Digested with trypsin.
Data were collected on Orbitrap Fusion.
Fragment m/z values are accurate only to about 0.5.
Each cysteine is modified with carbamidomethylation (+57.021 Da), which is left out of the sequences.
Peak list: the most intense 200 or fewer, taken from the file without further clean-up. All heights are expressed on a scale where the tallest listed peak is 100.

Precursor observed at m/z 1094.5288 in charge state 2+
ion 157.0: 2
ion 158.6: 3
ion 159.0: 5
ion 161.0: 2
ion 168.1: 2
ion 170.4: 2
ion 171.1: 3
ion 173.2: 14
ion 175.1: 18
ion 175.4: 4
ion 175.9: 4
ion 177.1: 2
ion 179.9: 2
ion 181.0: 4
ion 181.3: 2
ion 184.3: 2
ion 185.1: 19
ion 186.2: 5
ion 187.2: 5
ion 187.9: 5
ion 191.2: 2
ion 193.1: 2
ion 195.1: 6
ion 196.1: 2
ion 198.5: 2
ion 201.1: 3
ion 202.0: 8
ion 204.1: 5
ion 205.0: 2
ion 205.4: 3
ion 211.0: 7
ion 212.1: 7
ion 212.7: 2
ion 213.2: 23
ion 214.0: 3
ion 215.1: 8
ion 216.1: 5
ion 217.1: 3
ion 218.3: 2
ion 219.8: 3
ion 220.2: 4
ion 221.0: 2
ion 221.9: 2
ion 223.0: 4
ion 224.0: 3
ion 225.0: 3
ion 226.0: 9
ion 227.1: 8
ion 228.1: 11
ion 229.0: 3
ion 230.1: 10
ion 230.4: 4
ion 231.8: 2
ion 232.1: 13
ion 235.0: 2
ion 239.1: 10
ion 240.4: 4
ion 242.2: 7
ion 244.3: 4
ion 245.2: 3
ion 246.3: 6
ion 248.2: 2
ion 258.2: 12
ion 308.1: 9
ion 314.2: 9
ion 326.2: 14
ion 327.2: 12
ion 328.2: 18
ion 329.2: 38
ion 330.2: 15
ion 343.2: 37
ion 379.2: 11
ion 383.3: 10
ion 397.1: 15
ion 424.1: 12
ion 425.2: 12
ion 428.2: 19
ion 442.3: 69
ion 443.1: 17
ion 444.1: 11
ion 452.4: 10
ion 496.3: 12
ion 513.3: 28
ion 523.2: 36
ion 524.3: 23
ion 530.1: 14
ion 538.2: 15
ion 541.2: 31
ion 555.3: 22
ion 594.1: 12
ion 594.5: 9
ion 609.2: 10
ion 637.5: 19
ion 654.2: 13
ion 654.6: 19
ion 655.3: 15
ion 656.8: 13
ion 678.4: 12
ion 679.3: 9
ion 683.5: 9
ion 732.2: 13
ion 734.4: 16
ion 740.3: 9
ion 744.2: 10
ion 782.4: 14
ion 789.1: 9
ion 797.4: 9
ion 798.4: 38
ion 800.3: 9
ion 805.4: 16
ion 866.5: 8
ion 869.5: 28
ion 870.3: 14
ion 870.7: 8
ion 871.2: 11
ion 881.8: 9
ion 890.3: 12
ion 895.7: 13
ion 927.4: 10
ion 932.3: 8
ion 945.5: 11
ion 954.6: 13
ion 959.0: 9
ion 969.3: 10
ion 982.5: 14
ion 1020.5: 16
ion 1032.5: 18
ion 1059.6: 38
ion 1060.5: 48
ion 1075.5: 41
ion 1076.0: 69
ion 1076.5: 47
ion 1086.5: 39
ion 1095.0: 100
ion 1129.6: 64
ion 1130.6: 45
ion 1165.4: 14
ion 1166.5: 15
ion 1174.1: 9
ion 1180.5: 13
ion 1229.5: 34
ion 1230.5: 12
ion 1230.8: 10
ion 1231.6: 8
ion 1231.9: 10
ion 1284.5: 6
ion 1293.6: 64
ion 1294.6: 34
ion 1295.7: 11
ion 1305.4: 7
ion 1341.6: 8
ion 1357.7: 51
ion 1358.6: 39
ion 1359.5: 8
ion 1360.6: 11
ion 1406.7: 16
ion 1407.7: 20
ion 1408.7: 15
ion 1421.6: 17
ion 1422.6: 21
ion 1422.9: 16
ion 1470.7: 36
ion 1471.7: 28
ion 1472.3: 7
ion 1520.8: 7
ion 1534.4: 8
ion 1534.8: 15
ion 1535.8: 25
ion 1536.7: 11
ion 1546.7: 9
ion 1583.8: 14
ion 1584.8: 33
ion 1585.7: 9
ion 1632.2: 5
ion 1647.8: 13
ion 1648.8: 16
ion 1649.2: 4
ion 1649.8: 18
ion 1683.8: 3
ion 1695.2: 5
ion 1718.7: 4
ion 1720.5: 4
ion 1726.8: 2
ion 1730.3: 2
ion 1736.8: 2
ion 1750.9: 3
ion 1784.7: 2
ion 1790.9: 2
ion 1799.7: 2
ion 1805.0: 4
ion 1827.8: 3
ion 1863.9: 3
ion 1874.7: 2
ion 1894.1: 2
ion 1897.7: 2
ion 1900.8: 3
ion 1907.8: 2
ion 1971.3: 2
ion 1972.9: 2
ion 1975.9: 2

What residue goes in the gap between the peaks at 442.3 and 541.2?
The peaks are 98.9 apart, matching valine (V) with residue mass 99.1.

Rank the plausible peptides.
* VLNDVLLQNM(ox)YAGFAGSM(ox)GR (almost certain)

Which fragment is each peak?
175.1 [y1], 185.1 [a2], 195.1 [b2-H2O], 213.2 [b2], 215.1 [y2-NH3], 232.1 [y2], 379.2 [y3], 424.1 [b4-H2O], 442.3 [b4], 443.1 [b4 isotope], 523.2 [y5], 541.2 [b5], 594.1 [y6], 637.5 [b6-NH3], 654.6 [b6], 798.4 [y8], 869.5 [y9], 895.7 [b8], 1032.5 [y10], 1293.6 [y12], 1294.6 [y12 isotope], 1421.6 [y13], 1534.8 [y14], 1647.8 [y15 or b15-H2O], 1648.8 [b15-NH3], 1975.9 [y18]

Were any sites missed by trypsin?
None.

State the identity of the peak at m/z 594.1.
The peak at m/z 594.1 is the ion y6, which here means the last 6 residues (AGSMGR), charge 1+.

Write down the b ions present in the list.
b2, b4, b5, b6 and b8.

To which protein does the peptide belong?
Lectin-like protein LEC (LEC, Q9LJR2), residues 238 to 257; the same sequence is also encoded elsewhere (other genes: 1).